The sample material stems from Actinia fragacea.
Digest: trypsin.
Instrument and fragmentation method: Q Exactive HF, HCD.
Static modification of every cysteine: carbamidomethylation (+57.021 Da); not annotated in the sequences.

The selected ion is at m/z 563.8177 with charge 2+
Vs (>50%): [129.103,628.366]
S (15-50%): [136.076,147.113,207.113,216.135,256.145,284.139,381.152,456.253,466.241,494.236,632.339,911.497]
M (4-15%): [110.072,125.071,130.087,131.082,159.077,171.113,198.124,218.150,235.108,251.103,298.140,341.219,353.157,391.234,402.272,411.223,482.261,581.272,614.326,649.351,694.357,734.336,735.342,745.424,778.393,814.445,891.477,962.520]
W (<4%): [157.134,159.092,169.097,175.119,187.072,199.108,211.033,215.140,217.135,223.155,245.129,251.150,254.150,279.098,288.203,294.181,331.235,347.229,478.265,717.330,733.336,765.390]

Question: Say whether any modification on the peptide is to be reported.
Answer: No, none.

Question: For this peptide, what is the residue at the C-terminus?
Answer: K = lysine.

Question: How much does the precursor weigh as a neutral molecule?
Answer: 1125.621 Da, where the mass equals 2 times (m/z − 1.00728).

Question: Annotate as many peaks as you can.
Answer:
ion	m/z
y1-H2O	129.103
y1-NH3	130.087
y1	147.113
imm W	159.092
b2-H2O	198.124
b2-NH3	199.108
b2	216.135
b2 isotope	217.135
y2	218.150
int PEA	298.140
y3	331.235
y4	402.272
int PEAL	411.223
y8^2	456.253
int PEALA	482.261
int PWPEA	581.272
y6	628.366
int PWPEAL	694.357
b7-H2O	778.393
y7	814.445
b8-H2O	891.477
y8	911.497

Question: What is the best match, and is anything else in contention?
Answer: SKPWPEALAK [99%]

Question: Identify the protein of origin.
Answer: Angiotensin-converting enzyme (LOC116302489, A0A6P8IMP8, Actinia tenebrosa), residues 579 to 588.

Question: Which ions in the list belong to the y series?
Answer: y1, y2, y3, y4, y6, y7 and y8.

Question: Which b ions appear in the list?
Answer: b2.

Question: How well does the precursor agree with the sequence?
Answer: Referenced to the computed m/z of 563.8164, the error is +2.3 ppm.